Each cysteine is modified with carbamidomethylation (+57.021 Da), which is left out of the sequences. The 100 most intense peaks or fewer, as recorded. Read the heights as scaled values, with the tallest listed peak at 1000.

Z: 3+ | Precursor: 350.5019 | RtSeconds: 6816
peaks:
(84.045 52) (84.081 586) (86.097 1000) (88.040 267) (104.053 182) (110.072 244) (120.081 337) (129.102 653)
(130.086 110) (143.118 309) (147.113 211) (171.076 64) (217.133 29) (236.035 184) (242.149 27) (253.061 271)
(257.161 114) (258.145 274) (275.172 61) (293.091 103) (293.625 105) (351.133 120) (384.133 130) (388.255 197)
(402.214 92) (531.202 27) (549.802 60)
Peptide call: DMHFMLQK (confident)
Mods: none; Monoisotopic mass: 1048.4834 Da; Precursor error: +0.4 ppm; Matched intensity: 79%; Cleavages seen: 6 of 7; Precursor neutral mass: 1048.484 Da
Assigned peaks: 84.045 Imm-Q-NH3, 84.081 Imm-K-NH3, 86.097 Imm-L/I, 88.040 a1, 104.053 Imm-M, 110.072 Imm-H, 120.081 Imm-F, 129.102 y1-H2O, 130.086 y1-NH3, 147.113 y1, 242.149 int. LQ, 257.161 y2-H2O, 258.145 y2-NH3, 275.172 y2, 384.133 b3, 388.255 y3, 402.214 y6++, 531.202 b4

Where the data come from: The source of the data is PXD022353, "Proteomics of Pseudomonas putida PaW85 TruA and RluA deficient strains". Taxonomy: Pseudomonas putida KT2440. Recorded for this sample: strain: PaW85 (KT2440 isogenic); material: whole cells; genotype: truA deletion; medium: M9 glucose + casamino acids; time: mid-log phase. Enzyme: trypsin. For these measurements the instrument was LTQ Orbitrap XL.